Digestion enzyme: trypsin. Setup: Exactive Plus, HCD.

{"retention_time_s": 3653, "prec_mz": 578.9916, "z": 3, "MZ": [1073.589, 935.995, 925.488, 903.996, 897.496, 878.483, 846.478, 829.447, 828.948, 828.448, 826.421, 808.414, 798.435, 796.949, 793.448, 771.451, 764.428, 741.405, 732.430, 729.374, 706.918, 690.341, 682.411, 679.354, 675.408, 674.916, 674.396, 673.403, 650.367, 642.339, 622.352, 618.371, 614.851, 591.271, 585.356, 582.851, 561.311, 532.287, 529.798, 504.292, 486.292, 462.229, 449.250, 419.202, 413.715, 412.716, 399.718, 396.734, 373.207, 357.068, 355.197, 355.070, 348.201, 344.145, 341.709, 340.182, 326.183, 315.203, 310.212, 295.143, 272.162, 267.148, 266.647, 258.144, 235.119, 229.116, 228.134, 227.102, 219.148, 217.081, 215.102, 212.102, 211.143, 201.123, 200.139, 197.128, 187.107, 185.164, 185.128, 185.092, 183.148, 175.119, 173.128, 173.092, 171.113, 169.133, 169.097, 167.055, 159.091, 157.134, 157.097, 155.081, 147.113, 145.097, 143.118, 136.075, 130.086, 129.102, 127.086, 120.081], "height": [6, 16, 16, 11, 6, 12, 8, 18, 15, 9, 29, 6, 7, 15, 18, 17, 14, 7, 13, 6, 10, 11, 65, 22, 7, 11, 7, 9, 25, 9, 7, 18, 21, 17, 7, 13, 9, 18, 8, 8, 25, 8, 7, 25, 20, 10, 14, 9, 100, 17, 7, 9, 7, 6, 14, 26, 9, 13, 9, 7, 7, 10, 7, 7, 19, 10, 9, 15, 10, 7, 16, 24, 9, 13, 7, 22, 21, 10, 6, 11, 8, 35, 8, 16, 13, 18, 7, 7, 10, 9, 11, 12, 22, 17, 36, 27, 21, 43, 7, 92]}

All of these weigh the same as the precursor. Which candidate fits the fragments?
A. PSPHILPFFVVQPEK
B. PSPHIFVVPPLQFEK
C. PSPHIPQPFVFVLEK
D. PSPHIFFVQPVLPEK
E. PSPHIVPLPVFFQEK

Choose D, PSPHIFFVQPVLPEK. Totals of matched b and y ions: 8 for A, 7 for B, 5 for C, 16 for D and 5 for E.

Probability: 0.99
Annotated peaks:
147.113,y1
373.207,y3
187.107,y3^2
486.292,y4
585.356,y5
682.411,y6
341.709,y6^2
185.092,b2
419.202,b4
532.287,b5
266.647,b5^2
679.354,b6
340.182,b6^2
826.421,b7
413.715,b7^2
925.488,b8
129.102,y1-H2O
130.086,y1-NH3
258.144,y2-H2O
355.197,y3-H2O
793.448,y7-NH3
396.734,y7-H2O^2
650.367,y11-NH3^2
808.414,b7-H2O
157.097,a2
504.292,a5
897.496,a8
169.133,internal PV-CO
183.148,internal LP-CO
197.128,internal PV
200.139,internal VQ-CO
211.143,internal LP
227.102,internal PE
228.134,internal VQ
235.119,internal PH
267.148,internal FF-CO
295.143,internal FF
310.212,internal PVL
348.201,internal PHI
642.339,internal PHIFF
741.405,internal PHIFFV
120.081,imm. F